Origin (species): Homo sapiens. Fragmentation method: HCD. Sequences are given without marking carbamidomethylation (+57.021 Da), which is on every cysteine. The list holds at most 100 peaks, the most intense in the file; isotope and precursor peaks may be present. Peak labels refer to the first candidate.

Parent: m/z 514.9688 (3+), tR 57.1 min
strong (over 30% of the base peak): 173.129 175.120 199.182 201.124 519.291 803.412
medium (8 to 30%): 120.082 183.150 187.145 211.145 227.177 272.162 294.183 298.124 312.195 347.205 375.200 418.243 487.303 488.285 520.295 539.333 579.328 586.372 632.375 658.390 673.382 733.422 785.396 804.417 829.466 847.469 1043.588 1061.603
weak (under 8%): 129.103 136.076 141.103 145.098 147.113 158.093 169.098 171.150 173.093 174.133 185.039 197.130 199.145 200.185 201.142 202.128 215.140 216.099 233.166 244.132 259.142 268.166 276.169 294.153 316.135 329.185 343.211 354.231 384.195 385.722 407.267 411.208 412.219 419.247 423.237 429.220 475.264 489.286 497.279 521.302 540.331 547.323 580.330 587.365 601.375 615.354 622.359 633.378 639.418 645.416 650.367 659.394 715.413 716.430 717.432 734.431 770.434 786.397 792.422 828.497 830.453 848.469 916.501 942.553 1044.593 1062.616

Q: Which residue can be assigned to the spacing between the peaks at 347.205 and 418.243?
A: The match is alanine (A): gap 71.038, residue mass 71.037.

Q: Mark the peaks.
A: internal AP-CO (141.103), internal TA-CO (145.098), y1-NH3 (158.093), internal AP (169.098), internal TA (173.093), a2 (173.129), a2 13C (174.133), y1 (175.120), internal PI-CO (183.150), internal IT-CO (187.145), internal IT-H2O (197.130), b2 (201.124), b2 13C (202.128), internal PI (211.145), internal IT (215.140), internal NT (216.099), internal TAA (244.132), y2-NH3 (259.142), b3 (272.162), y2 (276.169), internal PIT-H2O (294.183), internal PIT (312.195), internal TLN (329.185), y3 (347.205), y4 (418.243), y4 13C (419.247), y5 (519.291), y5 13C (520.295), y5 13C2 (521.302), y11-NH3 2+ (579.328), y6-NH3 (615.354), y6 (632.375), y6 13C (633.378), y7-H2O (715.413), y7 (733.422), y7 13C (734.431), y8 (847.469), y8 13C (848.469), y10-H2O (1043.588), y10-H2O 13C (1044.593), y10 (1061.603), y10 13C (1062.616)

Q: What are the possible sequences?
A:
- SLAPITLNTITAATR (confidence 0.99)

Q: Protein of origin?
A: Electron transfer flavoprotein subunit alpha, mitochondrial (ETFA, P13804), residues 32 to 46.

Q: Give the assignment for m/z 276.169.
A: The ion observed at m/z 276.169 is y2. It represents the last 2 residues (TR), charge 1+.

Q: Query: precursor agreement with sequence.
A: Theoretical m/z = 514.9665, thus error = +4.4 ppm.

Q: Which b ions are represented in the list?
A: b2 and b3.